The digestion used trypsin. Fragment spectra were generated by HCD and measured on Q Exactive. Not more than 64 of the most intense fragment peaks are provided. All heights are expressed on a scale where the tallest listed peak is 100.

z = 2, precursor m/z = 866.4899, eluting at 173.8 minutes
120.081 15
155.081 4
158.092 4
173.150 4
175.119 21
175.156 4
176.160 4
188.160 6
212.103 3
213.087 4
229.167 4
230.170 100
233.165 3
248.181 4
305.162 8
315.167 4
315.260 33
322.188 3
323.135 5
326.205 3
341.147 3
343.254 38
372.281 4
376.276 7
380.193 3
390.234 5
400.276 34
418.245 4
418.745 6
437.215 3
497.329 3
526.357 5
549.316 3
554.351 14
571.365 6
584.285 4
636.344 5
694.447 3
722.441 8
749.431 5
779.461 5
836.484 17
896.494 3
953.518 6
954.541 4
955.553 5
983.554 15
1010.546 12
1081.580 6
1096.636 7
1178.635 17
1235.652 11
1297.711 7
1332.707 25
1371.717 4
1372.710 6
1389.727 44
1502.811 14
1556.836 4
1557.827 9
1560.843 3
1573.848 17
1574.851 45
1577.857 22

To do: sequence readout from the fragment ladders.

The 2+ precursor at m/z 866.4899 corresponds to a neutral mass of 1730.965 Da.

y ions in order from the C-terminus, measured from water plus a proton (19.018):
y1 175.119: +156.101 = R
y2 322.188: +147.069 = F
y4 549.316: +227.128 = maybe A + R, or L/I + N, or Q + V; order not shown
y5 636.344: +87.028 = S
y6 749.431: +113.087 = L/I
y7 896.494: +147.063 = F
y8 953.518: +57.024 = G
y9 1010.546: +57.028 = G
y10 1081.580: +71.034 = A
y11 1178.635: +97.055 = P
y12 1235.652: +57.017 = G
y13 1332.707: +97.055 = P
y14 1389.727: +57.020 = G
How far from the last y ion to MH+? 342.25 = L/I with the terminal +229.16

b series, N-terminal end first, starting from the mass of a proton (1.007):
b1 343.254: +342.247 = L/I with the terminal +229.16
b2 400.276: +57.022 = G
b3 497.329: +97.053 = P
b4 554.351: +57.022 = G
b6 722.441: +168.090 = maybe A + P; order not shown
b7 779.461: +57.020 = G
b8 836.484: +57.023 = G
b9 983.554: +147.070 = F
b10 1096.636: +113.082 = L/I
b12 1297.711: +201.075 = maybe N + S; order not shown
Going from the last b ion to the whole peptide (MH+ minus water): 416.25 = an unread stretch

Given the precursor mass, the b ion at 1297.711 and the y ion at 549.316 break bonds that are 114.05 apart: N
Given the precursor mass, the b ion at 1297.711 and the y ion at 322.188 break bonds that are 113.08 apart: L/I

Answer: the peptide is [TMT6plex]-LGPGPAGGFLSNLFR, with calculated mass 1730.967 Da. The masses do not tell L from I, so that choice is not read from the ladders.

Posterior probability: 0.99
Labelled peaks:
m/z 230.170: intact tag
m/z 1389.727: y14
m/z 343.254: b1
m/z 400.276: b2
m/z 315.260: a1
m/z 1332.707: y13
m/z 175.119: y1
m/z 836.484: b8
m/z 1178.635: y11
m/z 983.554: b9
m/z 120.081: Imm-F
m/z 554.351: b4
m/z 1010.546: y9
m/z 1235.652: y12
m/z 305.162: y2-NH3
m/z 722.441: b6
m/z 1297.711: b12
m/z 1096.636: b10
m/z 1081.580: y10
m/z 1372.710: y14-NH3
m/z 953.518: y8
m/z 779.461: b7
m/z 636.344: y5
m/z 526.357: a4
m/z 955.553: a9
m/z 749.431: y6
m/z 155.081: internal-GP
m/z 158.092: y1-NH3
m/z 418.245: y3-NH3
m/z 315.167: internal-LSN
m/z 372.281: a2
m/z 1371.717: y14-H2O
m/z 437.215: internal-PGPAGG
m/z 212.103: internal-GPG
m/z 380.193: internal-PGPAG
m/z 896.494: y7
m/z 497.329: b3
m/z 694.447: a6
m/z 322.188: y2
m/z 549.316: y4